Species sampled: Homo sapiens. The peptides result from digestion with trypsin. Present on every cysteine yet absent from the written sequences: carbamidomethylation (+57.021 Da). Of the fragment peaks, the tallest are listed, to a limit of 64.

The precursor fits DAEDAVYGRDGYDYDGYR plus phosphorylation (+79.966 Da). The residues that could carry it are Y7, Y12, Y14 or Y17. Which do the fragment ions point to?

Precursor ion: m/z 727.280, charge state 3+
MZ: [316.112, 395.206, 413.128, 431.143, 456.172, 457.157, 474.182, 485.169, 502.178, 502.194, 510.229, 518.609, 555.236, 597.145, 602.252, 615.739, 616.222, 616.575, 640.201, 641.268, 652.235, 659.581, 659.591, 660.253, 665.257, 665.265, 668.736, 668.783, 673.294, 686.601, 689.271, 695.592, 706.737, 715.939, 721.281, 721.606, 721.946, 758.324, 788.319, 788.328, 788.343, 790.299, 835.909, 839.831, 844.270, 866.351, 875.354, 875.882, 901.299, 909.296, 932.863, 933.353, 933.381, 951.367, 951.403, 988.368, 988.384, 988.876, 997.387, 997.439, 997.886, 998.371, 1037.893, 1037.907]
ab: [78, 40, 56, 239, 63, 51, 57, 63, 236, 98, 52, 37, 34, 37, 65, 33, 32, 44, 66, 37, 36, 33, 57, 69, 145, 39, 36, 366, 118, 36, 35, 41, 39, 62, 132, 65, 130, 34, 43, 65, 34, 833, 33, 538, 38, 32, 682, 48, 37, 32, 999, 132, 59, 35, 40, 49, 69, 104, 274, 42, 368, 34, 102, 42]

The position is Y7, as in DAEDAVY(+79.97)GRDGYDYDGYR. There is a fit between y11²⁺ at 668.783, b7 at 844.270 and b8 at 901.299 and Y7, and none between y11²⁺ at 668.783, b7 at 844.270 and b8 at 901.299 and Y12. Y7 fits y11²⁺ at 668.783, y5 at 673.294 and y6 at 788.319; the alternative, Y14, fails to. The evidence from y4 at 510.229, y11²⁺ at 668.783 and y5 at 673.294 fits Y7 and not Y17.

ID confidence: good
Fragment matches:
y15²⁺: 932.863
y12²⁺: 790.299
y14²⁺: 875.354
y13²⁺: 839.831
y16²⁺ 13C: 997.886
y11²⁺: 668.783
y16²⁺: 997.387
b4: 431.143
b5: 502.178
y16³⁺: 665.257
p-H2O³⁺: 721.281
p-NH3³⁺ 13C: 721.946
y5: 673.294
y16-NH3²⁺: 988.876
b3: 316.112
y16-H2O²⁺: 988.384
p-NH3³⁺: 721.606
y7-H2O: 933.381
a5: 474.182
b4-H2O: 413.128
y4: 510.229
Y(+79.97)GR internal: 457.157
y6: 788.319
y3: 395.206
b7: 844.270
b8: 901.299
y14-H2O²⁺: 866.351